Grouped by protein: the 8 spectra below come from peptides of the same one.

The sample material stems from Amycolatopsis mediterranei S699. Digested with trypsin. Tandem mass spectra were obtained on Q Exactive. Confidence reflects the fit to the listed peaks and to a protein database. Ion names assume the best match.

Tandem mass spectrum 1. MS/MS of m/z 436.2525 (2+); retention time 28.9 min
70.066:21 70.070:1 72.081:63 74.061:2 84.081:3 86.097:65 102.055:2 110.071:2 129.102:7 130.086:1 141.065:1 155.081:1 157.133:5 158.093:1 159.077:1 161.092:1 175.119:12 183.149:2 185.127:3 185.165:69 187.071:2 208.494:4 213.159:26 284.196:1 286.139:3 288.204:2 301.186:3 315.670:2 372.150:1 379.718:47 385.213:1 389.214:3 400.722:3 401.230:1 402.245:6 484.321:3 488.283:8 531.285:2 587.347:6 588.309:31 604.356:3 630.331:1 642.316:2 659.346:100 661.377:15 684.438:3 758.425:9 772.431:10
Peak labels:
ion	m/z
y1	175.119
y2	288.204
y3	402.245
y4	531.285
y5	588.309
y6	659.346
y7	772.431
b2	213.159
b3	284.196
y1-17	158.093
y6-17	642.316
a2	185.165
int. LA-28	157.133
int. GE-28	159.077
int. LA	185.127
int. GE	187.071
int. AGEN	372.150
imm V	72.081
imm L/I	86.097
imm E	102.055
Plausible peptides:
1) VLAGENLR [near certain]

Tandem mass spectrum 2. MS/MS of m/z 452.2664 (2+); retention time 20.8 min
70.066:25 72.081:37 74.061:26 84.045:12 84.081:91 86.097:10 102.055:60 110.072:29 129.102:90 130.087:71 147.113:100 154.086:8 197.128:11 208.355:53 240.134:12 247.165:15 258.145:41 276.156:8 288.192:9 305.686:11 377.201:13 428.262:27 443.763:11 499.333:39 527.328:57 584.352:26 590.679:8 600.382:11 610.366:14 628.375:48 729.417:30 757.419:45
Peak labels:
ion	m/z
y1	147.113
y2	276.156
y3	377.201
b4	428.262
b5	527.328
b6	628.375
b7	757.419
y1-18	129.102
y1-17	130.087
y2-18	258.145
y7-18	729.417
b6-18	610.366
b6-18^2	305.686
a5	499.333
a6	600.382
imm V	72.081
imm T	74.061
imm E-18	84.045
imm K-17	84.081
imm E	102.055
Plausible peptides:
1) RTVAVTEK [near certain]

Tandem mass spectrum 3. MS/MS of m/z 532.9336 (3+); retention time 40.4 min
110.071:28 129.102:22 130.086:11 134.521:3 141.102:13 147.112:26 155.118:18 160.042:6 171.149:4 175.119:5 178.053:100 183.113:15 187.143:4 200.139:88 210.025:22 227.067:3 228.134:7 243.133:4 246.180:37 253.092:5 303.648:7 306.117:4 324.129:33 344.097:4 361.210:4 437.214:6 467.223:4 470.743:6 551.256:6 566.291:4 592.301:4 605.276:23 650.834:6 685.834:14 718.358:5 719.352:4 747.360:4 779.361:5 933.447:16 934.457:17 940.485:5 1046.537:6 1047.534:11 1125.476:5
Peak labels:
ion	m/z
y1	147.112
y2	246.180
y3	361.210
y5	605.276
y6	718.358
y8	933.447
y8^2	467.223
y9	1046.537
y10^2	592.301
b2	228.134
b5	551.256
y1-18	129.102
y1-17	130.086
a2	200.139
int. LE	243.133
int. DH	253.092
int. ADH	324.129
int. IADH	437.214
imm H	110.071
y8 13C	934.457
Plausible peptides:
1) NIADHINTLEDDVK [near certain]

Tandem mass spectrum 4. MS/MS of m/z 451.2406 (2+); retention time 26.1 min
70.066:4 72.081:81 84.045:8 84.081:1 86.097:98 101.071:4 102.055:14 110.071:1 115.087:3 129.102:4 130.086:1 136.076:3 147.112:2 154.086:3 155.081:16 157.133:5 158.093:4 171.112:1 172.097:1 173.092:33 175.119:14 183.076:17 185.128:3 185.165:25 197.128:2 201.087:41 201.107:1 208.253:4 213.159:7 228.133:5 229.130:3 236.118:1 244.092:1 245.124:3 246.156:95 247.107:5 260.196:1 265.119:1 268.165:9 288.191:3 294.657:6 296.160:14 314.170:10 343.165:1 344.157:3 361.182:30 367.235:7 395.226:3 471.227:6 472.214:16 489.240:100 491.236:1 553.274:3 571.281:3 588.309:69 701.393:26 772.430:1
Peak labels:
ion	m/z
y1	175.119
y2	246.156
y3	361.182
y4	489.240
y4^2	245.124
y5	588.309
y5^2	294.657
y6	701.393
y7	772.430
b2	201.087
b3	314.170
y1-17	158.093
y2-17	229.130
y3-17	344.157
y4-18	471.227
y4-17	472.214
y4-18^2	236.118
y5-17	571.281
b2-18	183.076
b3-18	296.160
b4-18	395.226
a1	102.055
a2	173.092
int. AL-28	157.133
int. AL	185.128
int. LV-28	185.165
int. LV	213.159
int. VQ	228.133
int. QD	244.092
imm V	72.081
imm E-18	84.045
imm L/I	86.097
imm Q	101.071
Plausible peptides:
1) EALVQDAR [near certain]

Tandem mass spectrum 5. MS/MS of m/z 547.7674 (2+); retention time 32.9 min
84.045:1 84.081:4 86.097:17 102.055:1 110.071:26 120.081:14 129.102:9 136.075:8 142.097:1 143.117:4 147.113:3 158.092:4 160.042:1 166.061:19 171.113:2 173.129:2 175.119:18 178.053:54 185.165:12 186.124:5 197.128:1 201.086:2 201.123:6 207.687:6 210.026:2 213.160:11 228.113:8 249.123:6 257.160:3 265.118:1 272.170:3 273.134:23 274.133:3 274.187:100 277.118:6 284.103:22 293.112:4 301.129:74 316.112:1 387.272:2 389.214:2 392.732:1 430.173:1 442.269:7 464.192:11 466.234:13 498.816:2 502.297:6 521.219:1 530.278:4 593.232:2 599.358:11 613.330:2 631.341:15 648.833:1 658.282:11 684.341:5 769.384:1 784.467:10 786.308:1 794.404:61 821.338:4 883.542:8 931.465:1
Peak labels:
ion	m/z
y1	175.119
y2	274.187
y3	389.214
y4	502.297
y5	631.341
y6	794.404
y7	931.465
y7^2	466.234
b2	301.129
b3	464.192
b4	593.232
b6	821.338
y1-17	158.092
y2-17	257.160
y5-18	613.330
a2	273.134
int. YE-28	265.118
int. YE	293.112
int. HYE	430.173
imm E-18	84.045
imm L/I	86.097
imm E	102.055
imm H	110.071
imm Y	136.075
Plausible peptides:
1) YHYEIDVR [near certain]

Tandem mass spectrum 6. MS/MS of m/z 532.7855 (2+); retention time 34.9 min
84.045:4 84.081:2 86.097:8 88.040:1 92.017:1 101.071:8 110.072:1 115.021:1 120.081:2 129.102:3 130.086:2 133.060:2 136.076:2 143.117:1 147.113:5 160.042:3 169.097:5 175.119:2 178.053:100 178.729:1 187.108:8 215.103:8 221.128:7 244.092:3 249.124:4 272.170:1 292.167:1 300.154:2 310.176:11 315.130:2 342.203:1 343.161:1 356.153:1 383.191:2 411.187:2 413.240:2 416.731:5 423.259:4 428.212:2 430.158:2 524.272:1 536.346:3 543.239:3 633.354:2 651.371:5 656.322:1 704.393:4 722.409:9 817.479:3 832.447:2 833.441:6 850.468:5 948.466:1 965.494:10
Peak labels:
ion	m/z
y1	147.113
y2	310.176
y3	423.259
y4	536.346
y5	651.371
y6	722.409
y7	850.468
y8	965.494
b2	215.103
b3	343.161
y1-18	129.102
y1-17	130.086
y2-18	292.167
y5-18	633.354
y6-18	704.393
y7-17	833.441
y7-18^2	416.731
y8-17	948.466
a2	187.108
precursor-17^2	524.272
int. ADL	300.154
int. DQA	315.130
int. DLI	342.203
int. ADLI	413.240
int. QADL	428.212
int. DQAD	430.158
imm Q-17	84.045
imm K-17	84.081
imm L/I	86.097
imm D	88.040
imm Q	101.071
imm Y	136.076
Plausible peptides:
1) VDQADLIYK [near certain]

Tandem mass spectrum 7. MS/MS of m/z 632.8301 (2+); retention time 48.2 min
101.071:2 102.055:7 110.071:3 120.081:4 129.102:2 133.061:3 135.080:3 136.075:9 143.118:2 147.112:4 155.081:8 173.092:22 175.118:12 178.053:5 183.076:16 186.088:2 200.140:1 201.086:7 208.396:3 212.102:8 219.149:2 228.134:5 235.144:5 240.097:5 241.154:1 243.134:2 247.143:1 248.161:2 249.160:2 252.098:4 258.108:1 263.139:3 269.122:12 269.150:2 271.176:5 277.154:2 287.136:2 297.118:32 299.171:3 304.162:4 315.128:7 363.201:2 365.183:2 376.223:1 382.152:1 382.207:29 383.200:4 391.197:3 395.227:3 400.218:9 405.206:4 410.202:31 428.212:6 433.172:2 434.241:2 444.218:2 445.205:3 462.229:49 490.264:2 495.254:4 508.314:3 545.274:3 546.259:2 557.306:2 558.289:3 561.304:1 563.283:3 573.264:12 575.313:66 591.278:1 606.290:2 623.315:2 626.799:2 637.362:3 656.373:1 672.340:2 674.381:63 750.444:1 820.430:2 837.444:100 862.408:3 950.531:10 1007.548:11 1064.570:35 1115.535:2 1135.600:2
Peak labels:
ion	m/z
y1	175.118
y2	304.162
y3	405.206
y4	462.229
y5	575.313
y6	674.381
y7	837.444
y8	950.531
y9	1007.548
y10	1064.570
y11	1135.600
b2	201.086
b3	258.108
b4	315.128
b5	428.212
b6	591.278
y2-17	287.136
y4-18	444.218
y4-17	445.205
y5-18	557.306
y5-17	558.289
y6-18	656.373
b2-18	183.076
b3-18	240.097
b4-18	297.118
b5-18	410.202
b6-18	573.264
a1	102.055
a2	173.092
a5	400.218
a6	563.283
int. AGG	186.088
int. GGL	228.134
int. YV-28	235.144
int. LY-28	249.160
int. YV	263.139
int. LY	277.154
int. AGGL	299.171
int. LYV	376.223
int. GGLY	391.197
imm Y	136.075
Plausible peptides:
1) EAGGLYVLGTER [near certain]

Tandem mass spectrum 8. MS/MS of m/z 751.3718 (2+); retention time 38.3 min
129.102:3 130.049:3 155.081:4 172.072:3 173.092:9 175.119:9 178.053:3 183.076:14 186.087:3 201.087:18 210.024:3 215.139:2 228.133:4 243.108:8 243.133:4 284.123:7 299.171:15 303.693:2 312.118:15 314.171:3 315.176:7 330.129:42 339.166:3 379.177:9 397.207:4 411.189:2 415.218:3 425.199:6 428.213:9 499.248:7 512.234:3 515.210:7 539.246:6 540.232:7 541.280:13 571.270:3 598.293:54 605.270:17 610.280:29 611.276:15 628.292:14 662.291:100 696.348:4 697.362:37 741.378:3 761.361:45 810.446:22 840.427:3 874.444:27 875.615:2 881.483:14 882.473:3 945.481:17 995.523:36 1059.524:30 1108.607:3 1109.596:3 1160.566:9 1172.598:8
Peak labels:
ion	m/z
y1	175.119
y3	379.177
y5	605.270
y6	662.291
y7	761.361
y8	874.444
y9	945.481
y10	1059.524
y11	1172.598
b2	201.087
b3	330.129
b6	628.292
b7	741.378
y3-64	315.176
y6-64	598.293
y7-64	697.362
y8-64	810.446
y9-64	881.483
y10-64	995.523
y11-64	1108.607
b2-18	183.076
b3-18	312.118
b4-18	425.199
b5-18	539.246
b5-17	540.232
b6-18	610.280
a2	173.092
int. GP	155.081
int. NA	186.087
int. EI-28	215.139
int. IN	228.133
int. EI	243.133
int. GPE	284.123
int. INA	299.171
int. AEI	314.171
int. AEIN	428.213
Plausible peptides:
1) EAEINALVGPEGM(+15.99)R [near certain]

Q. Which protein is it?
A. Protein translocase subunit SecA (secA, A0A9R0UD92).

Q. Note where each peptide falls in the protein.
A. NIADHINTLEDDVK (20-33), YHYEIDVR (267-274), RTVAVTEK (276-283), VDQADLIYK (420-428), EAGGLYVLGTER (564-575), VLAGENLR (680-687), EALVQDAR (749-756), EAEINALVGPEGMR (763-776).

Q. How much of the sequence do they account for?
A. Sequence coverage: 81/964 residues, 8%.